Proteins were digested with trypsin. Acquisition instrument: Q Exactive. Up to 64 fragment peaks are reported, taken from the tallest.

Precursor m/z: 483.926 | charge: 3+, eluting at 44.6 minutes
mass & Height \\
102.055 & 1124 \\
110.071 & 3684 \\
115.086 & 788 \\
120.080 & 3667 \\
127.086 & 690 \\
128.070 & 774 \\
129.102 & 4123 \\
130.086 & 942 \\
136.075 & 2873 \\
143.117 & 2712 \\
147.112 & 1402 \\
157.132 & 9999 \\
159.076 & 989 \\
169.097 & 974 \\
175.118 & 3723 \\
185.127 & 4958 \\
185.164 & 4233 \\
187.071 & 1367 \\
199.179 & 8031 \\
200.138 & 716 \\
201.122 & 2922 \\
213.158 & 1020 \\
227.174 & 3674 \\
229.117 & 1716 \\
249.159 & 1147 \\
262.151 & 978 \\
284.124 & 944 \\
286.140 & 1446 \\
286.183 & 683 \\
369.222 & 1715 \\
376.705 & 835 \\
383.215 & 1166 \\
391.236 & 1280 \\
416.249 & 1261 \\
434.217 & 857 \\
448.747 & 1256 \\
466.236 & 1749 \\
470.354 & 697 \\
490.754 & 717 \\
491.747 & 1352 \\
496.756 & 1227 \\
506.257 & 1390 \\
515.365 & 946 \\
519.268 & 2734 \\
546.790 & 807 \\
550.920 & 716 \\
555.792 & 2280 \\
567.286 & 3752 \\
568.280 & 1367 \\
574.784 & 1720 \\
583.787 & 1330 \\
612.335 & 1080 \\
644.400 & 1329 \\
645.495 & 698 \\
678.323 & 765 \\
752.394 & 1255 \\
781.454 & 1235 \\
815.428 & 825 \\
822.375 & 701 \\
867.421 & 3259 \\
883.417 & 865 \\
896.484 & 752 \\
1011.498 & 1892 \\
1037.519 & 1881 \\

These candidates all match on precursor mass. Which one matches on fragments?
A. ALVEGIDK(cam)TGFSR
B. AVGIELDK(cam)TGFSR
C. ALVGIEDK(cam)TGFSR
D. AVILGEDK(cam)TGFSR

Result: A, ALVEGIDK(cam)TGFSR.

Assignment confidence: 90%
Ion assignments: y1+ = 175.118, y2+ = 262.151, y4+ = 466.236, y5+ = 567.286, y6+ = 752.394, y6++ = 376.705, y7+ = 867.421, y7++ = 434.217, y8++ = 490.754, y9+ = 1037.519, y9++ = 519.268, y10++ = 583.787, b2+ = 185.127, y10-H2O++ = 574.784, a2+ = 157.132, immonium E = 102.055, immonium F = 120.080